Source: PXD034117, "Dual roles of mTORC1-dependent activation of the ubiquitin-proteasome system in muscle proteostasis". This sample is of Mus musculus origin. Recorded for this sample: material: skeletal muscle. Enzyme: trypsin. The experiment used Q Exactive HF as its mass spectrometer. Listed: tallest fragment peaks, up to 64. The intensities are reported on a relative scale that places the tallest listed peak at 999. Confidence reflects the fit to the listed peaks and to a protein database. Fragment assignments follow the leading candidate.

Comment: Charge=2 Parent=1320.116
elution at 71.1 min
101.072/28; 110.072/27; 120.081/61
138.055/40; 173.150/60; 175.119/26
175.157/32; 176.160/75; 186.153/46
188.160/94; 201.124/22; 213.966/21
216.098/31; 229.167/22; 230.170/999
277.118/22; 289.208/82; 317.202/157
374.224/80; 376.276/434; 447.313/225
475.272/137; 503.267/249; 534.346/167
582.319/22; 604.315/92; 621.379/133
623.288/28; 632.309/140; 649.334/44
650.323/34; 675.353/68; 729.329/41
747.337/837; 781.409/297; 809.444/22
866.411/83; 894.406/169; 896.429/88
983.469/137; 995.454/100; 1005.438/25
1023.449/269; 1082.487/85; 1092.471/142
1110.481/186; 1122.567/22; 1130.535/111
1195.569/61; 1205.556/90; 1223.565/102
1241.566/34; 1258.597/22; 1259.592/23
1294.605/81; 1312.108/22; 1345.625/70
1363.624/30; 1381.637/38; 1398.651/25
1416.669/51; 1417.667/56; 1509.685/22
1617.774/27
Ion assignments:
* 376.276 = y1 +K(+229.16)
* 447.313 = y2 +A
* 534.346 = y3 +S
* 621.379 = y4 +S
* 781.409 = y5 +C(+57.02)
* 896.429 = y6 +D
* 983.469 = y7 +S
* 1130.535 = y8 +F
* 1258.597 = y9 +Q
* 1345.625 = y10 +S
* 1416.669 = y11 +A
* 317.202 = b1 +(+229.16)-S
* 374.224 = b2 +G
* 503.267 = b3 +E
* 632.309 = b4 +E
* 747.337 = b5 +D
* 894.406 = b6 +F
* 1023.449 = b7 +E
* 1110.481 = b8 +S
* 1223.565 = b9 +L
* 1294.605 = b10 +A
* 1381.637 = b11 +S
* 1509.685 = b12 +Q
* 1241.566 = y9-NH3
* 1398.651 = y11-H2O
* 995.454 = y16-H2O(2+)
* 729.329 = b5-H2O
* 1005.438 = b7-H2O
* 1092.471 = b8-H2O
* 1205.556 = b9-H2O
* 1363.624 = b11-H2O
* 289.208 = a1
* 475.272 = a3
* 604.315 = a4
* 866.411 = a6
* 1082.487 = a8
* 1195.569 = a9
* 201.124 = internal SL
* 216.098 = internal SQ
* 277.118 = internal FE
* 101.072 = imm Q
* 120.081 = imm F
* 230.170 = whole tag
* 1259.592 = y9 iso1
* 1417.667 = y11 iso1
Peptide call: (+229.16)-SGEEDFESLASQFSDC(+57.02)SSAK(+229.16)
How sure: high
Modified residues: a TMT 6/10/11-plex tag on the N-terminus, carbamidomethylation on C16 and a TMT 6/10/11-plex tag on K20
Share of listed intensity explained: 90%
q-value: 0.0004
Measured neutral mass: 2638.217 Da
Residues the ladder does not order: none